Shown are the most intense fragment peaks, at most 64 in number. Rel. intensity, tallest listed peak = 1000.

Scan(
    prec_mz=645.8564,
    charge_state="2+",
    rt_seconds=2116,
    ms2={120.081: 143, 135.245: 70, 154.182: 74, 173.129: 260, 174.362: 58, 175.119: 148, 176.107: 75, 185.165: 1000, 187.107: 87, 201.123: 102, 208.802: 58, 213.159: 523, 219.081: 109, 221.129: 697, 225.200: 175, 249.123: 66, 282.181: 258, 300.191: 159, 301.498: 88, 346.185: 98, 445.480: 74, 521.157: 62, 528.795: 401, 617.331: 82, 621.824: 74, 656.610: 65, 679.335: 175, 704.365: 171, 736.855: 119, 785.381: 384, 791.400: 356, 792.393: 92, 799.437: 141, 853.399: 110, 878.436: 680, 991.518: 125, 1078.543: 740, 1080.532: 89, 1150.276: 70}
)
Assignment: IVSLSSSSALGNR [99%]
Modifications: none | Elemental formula: C53H95N17O20 | Monoisotopic mass: 1289.6939 Da | Precursor error: +3.3 ppm | Neutral mass: 1289.698 Da | Residues whose order the peaks leave open: I1-V2, S8-L10, G11-N12
What each peak is:
173.129,SL-28 internal
175.119,y1
185.165,a2
187.107,VS internal
201.123,SL internal
213.159,b2
282.181,b3-18
300.191,b3
346.185,y3
617.331,y6
704.365,y7
791.400,y8
878.436,y9
991.518,y10
1078.543,y11

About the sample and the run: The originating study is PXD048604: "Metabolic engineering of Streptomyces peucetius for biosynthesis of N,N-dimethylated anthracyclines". The sample material stems from Streptomyces peucetius subsp. caesius. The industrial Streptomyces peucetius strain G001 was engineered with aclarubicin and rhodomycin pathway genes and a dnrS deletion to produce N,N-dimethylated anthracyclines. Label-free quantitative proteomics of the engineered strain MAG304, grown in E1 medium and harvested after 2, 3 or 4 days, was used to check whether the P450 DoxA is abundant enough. The digest was prepared with trypsin. Precursors were fragmented using HCD; instrument: Q Exactive HF.